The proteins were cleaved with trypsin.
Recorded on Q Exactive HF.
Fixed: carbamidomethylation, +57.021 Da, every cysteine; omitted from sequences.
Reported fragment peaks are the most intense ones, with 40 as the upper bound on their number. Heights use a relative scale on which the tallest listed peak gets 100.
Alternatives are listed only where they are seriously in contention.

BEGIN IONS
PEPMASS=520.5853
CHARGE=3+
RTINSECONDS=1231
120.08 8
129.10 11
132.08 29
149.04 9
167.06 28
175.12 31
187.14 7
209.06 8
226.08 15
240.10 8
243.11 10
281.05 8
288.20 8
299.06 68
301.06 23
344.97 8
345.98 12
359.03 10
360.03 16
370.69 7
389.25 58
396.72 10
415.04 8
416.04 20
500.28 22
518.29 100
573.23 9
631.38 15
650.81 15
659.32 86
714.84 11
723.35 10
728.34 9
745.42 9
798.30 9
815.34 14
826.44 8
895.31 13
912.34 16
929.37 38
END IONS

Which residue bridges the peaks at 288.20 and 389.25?
It works out to 101.05, which fits threonine (T) (residue mass 101.05).

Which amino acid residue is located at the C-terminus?
Arginine (R)

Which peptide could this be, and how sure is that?
NQGREDDNIETIR
Probability correct: 99%
Other contenders: n/a

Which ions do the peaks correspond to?
y1 = 175.12, b2-NH3 = 226.08, b2 = 243.11, y2 = 288.20, y3 = 389.25, y4-H2O = 500.28, y4 = 518.29, y5 = 631.38, y11-NH3^2 = 650.81, y11^2 = 659.32, y12-NH3^2 = 714.84, y12^2 = 723.35, y6 = 745.42, b7-NH3 = 798.30, b8-NH3 = 912.34, b8 = 929.37

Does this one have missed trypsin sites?
Uncut after R4; total 1.

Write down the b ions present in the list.
b2 and b8.

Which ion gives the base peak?
m/z 518.29 = y4; the last 4 residues (ETIR), charge 1+.

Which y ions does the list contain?
y1, y2, y3, y4, y5, y6, y11 and y12.